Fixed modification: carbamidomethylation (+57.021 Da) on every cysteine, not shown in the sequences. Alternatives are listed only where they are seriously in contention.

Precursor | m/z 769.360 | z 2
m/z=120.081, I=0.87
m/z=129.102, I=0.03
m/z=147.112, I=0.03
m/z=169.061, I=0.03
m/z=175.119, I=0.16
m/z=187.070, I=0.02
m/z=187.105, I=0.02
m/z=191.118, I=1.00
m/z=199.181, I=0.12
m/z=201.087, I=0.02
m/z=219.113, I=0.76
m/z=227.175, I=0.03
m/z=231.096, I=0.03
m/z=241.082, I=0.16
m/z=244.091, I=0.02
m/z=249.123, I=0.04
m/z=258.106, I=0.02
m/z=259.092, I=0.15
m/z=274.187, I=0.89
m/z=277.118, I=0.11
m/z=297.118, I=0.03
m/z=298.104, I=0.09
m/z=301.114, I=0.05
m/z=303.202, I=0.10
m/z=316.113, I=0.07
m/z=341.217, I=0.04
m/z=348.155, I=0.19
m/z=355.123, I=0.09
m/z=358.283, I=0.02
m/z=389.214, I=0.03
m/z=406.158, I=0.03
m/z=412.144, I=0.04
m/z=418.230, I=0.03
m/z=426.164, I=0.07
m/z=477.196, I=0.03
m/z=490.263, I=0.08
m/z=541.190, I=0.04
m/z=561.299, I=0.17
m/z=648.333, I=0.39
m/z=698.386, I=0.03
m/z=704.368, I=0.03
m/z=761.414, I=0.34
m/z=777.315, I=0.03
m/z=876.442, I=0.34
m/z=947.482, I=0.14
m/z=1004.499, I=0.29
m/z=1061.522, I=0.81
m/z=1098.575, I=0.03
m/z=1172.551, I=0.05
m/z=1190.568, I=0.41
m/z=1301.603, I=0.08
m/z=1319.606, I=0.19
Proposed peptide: AFEEGGADLSATDVR
Estimated probability: 0.99
Modified residues: none | Formula: C64H100N18O26 | Monoisotopic mass: 1536.7056 Da | Share of listed intensity explained: 90% | Precursor neutral mass: 1536.705 Da
Fragment annotation: 120.081 = immonium F, 169.061 = internal-EG-H2O, 175.119 = y1, 187.070 = internal-EG, 191.118 = a2, 219.113 = b2, 231.096 = internal-EE-CO, 241.082 = internal-EE-H2O, 244.091 = internal-EGG, 249.123 = internal-FE-CO, 259.092 = internal-EE, 274.187 = y2, 277.118 = internal-FE, 298.104 = internal-EEG-H2O, 301.114 = internal-GGAD, 316.113 = internal-EEG, 348.155 = b3, 389.214 = y3, 406.158 = internal-FEE, 477.196 = b4, 490.263 = y4, 561.299 = y5, 648.333 = y6, 761.414 = y7, 876.442 = y8, 947.482 = y9, 1004.499 = y10, 1061.522 = y11, 1172.551 = y12-H2O, 1190.568 = y12, 1301.603 = y13-H2O, 1319.606 = y13

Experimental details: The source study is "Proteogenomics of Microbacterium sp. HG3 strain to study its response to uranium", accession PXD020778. Sampled organism(s): Microbacterium sp. Recorded for this sample: strain: HG3. Proteolysis was carried out with trypsin. Instrument used: Q Exactive HF.